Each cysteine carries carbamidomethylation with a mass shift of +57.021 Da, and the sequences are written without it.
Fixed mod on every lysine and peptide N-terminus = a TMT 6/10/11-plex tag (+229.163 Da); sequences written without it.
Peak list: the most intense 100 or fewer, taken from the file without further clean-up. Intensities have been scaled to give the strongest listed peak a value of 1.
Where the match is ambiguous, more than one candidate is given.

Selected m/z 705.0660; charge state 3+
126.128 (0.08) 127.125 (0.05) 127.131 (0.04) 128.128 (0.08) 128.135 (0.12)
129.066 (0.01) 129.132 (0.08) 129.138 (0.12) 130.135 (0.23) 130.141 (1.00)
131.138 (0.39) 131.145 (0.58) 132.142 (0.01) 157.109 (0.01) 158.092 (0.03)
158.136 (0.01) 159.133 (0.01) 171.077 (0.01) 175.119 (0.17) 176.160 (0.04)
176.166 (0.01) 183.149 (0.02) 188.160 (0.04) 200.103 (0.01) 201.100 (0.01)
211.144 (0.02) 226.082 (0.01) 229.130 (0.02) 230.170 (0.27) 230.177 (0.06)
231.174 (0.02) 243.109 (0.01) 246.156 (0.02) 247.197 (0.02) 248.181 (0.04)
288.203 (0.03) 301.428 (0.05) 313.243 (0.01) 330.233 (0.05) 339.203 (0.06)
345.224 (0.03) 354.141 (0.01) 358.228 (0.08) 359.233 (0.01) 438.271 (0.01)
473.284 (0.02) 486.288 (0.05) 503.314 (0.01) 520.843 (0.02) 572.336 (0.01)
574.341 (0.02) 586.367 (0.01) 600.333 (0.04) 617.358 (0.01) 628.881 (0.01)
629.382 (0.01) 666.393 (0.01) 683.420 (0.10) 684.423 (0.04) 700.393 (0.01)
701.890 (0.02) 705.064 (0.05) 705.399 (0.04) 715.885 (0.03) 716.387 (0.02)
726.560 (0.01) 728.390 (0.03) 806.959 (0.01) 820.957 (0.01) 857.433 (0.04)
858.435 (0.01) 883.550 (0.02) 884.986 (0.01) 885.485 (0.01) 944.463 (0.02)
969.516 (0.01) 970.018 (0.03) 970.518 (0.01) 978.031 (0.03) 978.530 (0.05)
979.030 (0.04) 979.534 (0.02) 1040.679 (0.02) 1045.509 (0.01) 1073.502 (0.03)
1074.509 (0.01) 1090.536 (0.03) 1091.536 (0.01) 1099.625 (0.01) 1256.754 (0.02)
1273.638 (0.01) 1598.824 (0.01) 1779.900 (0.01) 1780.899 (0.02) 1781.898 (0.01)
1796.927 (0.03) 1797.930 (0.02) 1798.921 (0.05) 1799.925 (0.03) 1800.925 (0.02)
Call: QQNQESEKPLQVAR (99%)
Mods: only the fixed ones
Chemical formula: C84[13C]8H155N25[15N]2O29
Mass error: +3.2 ppm
Intensity explained: 83%
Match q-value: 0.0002
Order not shown by the fragments: none
Peak annotations:
ion	m/z
y1	175.12
y2	246.16
y3	345.22
y4	473.28
y5	586.37
y6	683.42
y7	1040.68
y7++	520.84
y9	1256.75
y9++	628.88
b1	358.23
b2	486.29
b3	600.33
b4	728.39
b5	857.43
b6	944.46
b7	1073.50
b8++	715.89
b10++	820.96
b11++	884.99
y1-H2O	157.11
y1-NH3	158.09
y2-NH3	229.13
y6-NH3	666.39
a1	330.23
a3	572.34
a4	700.39
a7	1045.51
precursor+++	705.06
int. PL-CO	183.15
int. PL	211.14
int. QN	243.11
int. PLQ	339.20
int. PLQV	438.27
int. SEK	574.34
cleaved tag	230.17
tag reporter	126.13
tag reporter	127.13
tag reporter	127.13
tag reporter	128.13
tag reporter	128.14
tag reporter	129.13
tag reporter	129.14
tag reporter	130.14
tag reporter	130.14
tag reporter	131.14
tag reporter	131.15
tag reporter 13C	132.14
cleaved tag 13C	231.17
b1 13C	359.23
y9++ 13C	629.38
y6 13C	684.42
precursor+++ 13C	705.40
b8++ 13C	716.39
b5 13C	858.44
b11++ 13C	885.49
b7 13C	1074.51

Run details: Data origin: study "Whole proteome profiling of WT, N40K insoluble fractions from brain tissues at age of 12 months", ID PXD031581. Taxon: Mus musculus. Sample conditions: run type: fraction series; material: hippocampus; time: 12 months of age; extract: RIPA-insoluble fraction (8 M urea, 2% SDS); tmt mix: wild type and N40K transgenic; fraction: 36. The peptides result from digestion with trypsin. MS/MS on Q Exactive HF, fragmentation by HCD.